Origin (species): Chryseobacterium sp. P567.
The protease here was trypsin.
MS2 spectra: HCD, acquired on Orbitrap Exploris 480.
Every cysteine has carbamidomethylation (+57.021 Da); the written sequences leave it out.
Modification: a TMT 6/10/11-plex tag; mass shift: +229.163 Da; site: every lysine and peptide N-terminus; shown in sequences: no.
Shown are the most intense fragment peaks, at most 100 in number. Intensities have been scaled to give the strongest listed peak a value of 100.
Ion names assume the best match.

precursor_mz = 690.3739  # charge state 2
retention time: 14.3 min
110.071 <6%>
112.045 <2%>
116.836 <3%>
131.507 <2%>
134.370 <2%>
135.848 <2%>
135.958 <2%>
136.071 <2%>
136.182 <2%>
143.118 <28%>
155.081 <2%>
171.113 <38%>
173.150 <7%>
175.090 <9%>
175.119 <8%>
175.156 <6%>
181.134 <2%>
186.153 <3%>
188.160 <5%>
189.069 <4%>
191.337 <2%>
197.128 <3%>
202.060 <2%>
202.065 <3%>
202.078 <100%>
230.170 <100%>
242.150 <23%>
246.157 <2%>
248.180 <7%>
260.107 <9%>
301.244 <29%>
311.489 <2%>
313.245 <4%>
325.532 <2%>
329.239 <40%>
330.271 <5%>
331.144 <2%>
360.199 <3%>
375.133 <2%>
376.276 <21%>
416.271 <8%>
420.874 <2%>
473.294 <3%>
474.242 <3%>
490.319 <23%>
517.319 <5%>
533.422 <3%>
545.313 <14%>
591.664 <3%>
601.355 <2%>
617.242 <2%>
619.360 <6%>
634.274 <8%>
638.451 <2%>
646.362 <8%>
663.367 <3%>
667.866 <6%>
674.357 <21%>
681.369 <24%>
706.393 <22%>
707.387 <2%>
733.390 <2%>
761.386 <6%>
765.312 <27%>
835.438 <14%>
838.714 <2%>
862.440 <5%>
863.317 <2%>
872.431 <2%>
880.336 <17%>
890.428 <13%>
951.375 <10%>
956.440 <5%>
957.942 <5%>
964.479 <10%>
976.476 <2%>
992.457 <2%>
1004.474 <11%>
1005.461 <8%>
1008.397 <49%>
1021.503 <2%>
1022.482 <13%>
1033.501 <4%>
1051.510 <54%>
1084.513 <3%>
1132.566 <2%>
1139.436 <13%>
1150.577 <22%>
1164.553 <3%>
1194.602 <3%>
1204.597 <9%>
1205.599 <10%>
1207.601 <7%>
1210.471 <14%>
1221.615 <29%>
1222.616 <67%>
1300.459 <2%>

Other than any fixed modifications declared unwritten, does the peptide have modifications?
None to report.

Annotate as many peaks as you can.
{"230.170": "cleaved tag", "301.244": "a1", "329.239": "b1", "376.276": "y1", "416.271": "b2", "473.294": "y2-NH3", "490.319": "y2", "517.319": "a3", "545.313": "b3", "601.355": "y3-H2O", "619.360": "y3", "646.362": "a4", "674.357": "b4", "681.369": "precursor-H2O++", "706.393": "y4", "733.390": "a5", "761.386": "b5", "835.438": "y5", "862.440": "a6", "890.428": "b6", "964.479": "y6", "976.476": "a7", "1004.474": "b7", "1033.501": "y7-H2O", "1051.510": "y7"}

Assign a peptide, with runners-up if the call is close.
VSEESENK
Probability correct: 0.99

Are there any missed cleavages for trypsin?
It has none.

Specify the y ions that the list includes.
y1, y2, y3, y4, y5, y6 and y7.

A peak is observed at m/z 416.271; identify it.
m/z 416.271 is b2: the first 2 residues (VS), charge 1+.

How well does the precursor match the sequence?
Expected m/z 690.3746; deviation -1.0 ppm.